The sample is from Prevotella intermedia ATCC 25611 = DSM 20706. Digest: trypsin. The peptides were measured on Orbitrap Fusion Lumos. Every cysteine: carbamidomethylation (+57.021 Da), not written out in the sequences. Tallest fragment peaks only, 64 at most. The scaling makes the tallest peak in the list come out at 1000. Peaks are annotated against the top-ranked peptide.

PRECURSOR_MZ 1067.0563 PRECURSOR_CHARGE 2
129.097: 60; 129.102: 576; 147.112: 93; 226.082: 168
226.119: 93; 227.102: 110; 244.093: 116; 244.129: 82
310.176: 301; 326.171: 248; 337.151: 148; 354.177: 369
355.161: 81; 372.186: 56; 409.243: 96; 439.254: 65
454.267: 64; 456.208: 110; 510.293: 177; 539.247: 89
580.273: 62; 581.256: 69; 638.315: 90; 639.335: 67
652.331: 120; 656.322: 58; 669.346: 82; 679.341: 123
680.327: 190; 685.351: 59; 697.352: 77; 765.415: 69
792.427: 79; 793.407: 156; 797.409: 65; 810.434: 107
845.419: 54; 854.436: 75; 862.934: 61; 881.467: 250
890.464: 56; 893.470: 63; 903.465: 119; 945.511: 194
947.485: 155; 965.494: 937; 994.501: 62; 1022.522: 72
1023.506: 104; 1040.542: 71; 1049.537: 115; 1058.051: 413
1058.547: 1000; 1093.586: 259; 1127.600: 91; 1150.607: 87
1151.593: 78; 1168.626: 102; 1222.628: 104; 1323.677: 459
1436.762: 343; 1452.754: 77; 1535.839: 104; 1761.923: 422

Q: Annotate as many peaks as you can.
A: 147.112 (y1), 310.176 (y2), 409.243 (y3), 510.293 (y4), 639.335 (y5), 797.409 (y7), 965.494 (y9), 1093.586 (y10), 1222.628 (y11), 1323.677 (y12), 1436.762 (y13), 1535.839 (y14), 1761.923 (y16), 881.467 (y16++), 945.511 (y17++), 244.093 (b2), 372.186 (b3), 697.352 (b6), 810.434 (b7), 1168.626 (b10), 862.934 (b16++), 129.102 (y1-H2O), 947.485 (y9-H2O), 226.082 (b2-H2O), 354.177 (b3-H2O), 355.161 (b3-NH3), 580.273 (b5-H2O), 581.256 (b5-NH3), 679.341 (b6-H2O), 680.327 (b6-NH3), 792.427 (b7-H2O), 793.407 (b7-NH3), 893.470 (b8-H2O), 1022.522 (b9-H2O), 1023.506 (b9-NH3), 1150.607 (b10-H2O), 1151.593 (b10-NH3), 903.465 (b17-H2O++), 1058.051 (precursor-H2O++), 1058.547 (precursor-NH3++), 226.119 (internal PAG), 227.102 (internal PE), 244.129 (internal DK), 326.171 (internal PEV), 439.254 (internal PEVI), 454.267 (internal KPEV), 456.208 (internal PAGTE), 669.346 (internal PEVITE)

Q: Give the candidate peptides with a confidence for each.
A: QDKPEVITEKPAGTETVYK
Conf.: confident, 99%
Runners-up: none

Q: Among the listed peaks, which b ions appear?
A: b2, b3, b6, b7, b10 and b16.

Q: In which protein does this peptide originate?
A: Beta-galactosidase (CTM59_04480, A0A1P8JML9), residues 20 to 38 (not unique: other genes encoding it, 14).

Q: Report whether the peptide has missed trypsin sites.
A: No site was missed.